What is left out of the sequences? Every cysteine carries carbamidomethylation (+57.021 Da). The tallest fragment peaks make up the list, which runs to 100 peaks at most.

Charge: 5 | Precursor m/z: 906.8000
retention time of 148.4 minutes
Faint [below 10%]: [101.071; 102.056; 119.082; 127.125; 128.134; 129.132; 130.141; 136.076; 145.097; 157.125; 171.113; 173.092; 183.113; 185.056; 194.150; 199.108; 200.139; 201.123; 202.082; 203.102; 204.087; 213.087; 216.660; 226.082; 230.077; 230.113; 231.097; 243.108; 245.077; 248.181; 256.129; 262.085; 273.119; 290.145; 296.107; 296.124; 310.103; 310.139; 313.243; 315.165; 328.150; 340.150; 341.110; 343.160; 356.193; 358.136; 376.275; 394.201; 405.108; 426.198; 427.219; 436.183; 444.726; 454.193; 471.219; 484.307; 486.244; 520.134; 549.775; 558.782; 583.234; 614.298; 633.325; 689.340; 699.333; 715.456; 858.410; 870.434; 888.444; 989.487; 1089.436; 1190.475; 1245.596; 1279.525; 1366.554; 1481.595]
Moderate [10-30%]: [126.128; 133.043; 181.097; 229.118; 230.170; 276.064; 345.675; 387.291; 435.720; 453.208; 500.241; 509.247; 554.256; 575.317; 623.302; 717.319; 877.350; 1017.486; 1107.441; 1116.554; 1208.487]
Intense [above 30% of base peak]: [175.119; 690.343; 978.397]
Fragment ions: 101.071: imm. Q, 102.056: imm. E, 133.043: a1, 136.076: imm. Y, 175.119: y1, 273.119: y2-NH3, 290.145: y2, 310.139: internal PTE-H2O, 315.165: internal SNI, 328.150: internal PTE, 343.160: internal LDN, 356.193: internal NQI, 358.136: internal DNQ, 405.108: internal CDE, 427.219: internal PTEV, 436.183: y3-NH3, 453.208: y3, 471.219: internal LDNQ, 520.134: internal CDED, 554.256: y4, 717.319: y5, 877.350: y6, 978.397: y7, 1089.436: y8-H2O, 1107.441: y8, 1190.475: y9-H2O, 1208.487: y9, 1279.525: y10, 1366.554: y11, 1481.595: y12
First choice: CKKCDPTEVELDNQIVTATQSNICDEDSATETCYTYDR (0.90)
PTMs: only the fixed ones
Formula: C183H289N51O75S4
Monoisotopic mass: 4528.9251 Da
Mass error: +8.5 ppm
Intensity explained: 33%
Cleavages seen: 12 of 37
From protein: Immunoglobulin J chain (JCHAIN, P01591)
Position in protein: 91-128
Taxon: Homo sapiens
Measured neutral mass: 4528.964 Da

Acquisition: Organism: Homo sapiens. Recorded for this sample: material: induced sputum supernatant. Precursors were fragmented using HCD.